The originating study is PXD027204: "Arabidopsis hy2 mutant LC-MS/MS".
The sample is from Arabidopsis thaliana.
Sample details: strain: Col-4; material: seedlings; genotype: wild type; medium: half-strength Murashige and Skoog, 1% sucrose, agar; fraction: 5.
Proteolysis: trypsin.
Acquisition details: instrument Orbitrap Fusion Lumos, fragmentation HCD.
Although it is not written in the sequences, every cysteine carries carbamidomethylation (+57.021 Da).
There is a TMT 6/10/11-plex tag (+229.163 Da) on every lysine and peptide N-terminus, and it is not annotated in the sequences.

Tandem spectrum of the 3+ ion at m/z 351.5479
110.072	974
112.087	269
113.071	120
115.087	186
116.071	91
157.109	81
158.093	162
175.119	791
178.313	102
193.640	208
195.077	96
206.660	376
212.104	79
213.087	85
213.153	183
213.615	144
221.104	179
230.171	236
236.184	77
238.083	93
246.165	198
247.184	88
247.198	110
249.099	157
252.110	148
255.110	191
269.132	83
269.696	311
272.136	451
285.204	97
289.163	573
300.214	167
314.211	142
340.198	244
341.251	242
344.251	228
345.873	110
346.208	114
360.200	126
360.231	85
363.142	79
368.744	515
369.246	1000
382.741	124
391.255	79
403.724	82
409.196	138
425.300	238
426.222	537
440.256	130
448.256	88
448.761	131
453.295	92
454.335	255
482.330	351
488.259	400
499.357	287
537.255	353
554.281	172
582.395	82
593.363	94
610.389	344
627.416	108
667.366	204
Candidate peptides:
1. RLAGHNR, 0.98
Formula: C41[13C]4H78N17[15N]O11; Calculated mass: 1051.6202 Da; Error: +1.6 ppm; Explained intensity: 50%; Bond coverage: 5 of 6; Observed mass: 1051.622 Da; Residues whose order the peaks leave open: A3-G4
Assignments:
H immonium 110.07
y1 175.12
y2 289.16
y3 426.22
y2-NH3 272.14
y5-NH3 537.26
b2-NH3 482.33
b4-NH3 610.39
b2 499.36
R-NH3 immonium 112.09
intact tag 230.17
b1²⁺ 193.64
y6 667.37
y5 554.28
y1-NH3 158.09
int HN 252.11
y3²⁺ 213.62
b4²⁺ 314.21
y3-NH3 409.20
b5²⁺ 382.74
p-NH3³⁺ iso1 346.21
p-NH3³⁺ 345.87
b4 627.42
y5-NH3²⁺ 269.13
y1-H2O 157.11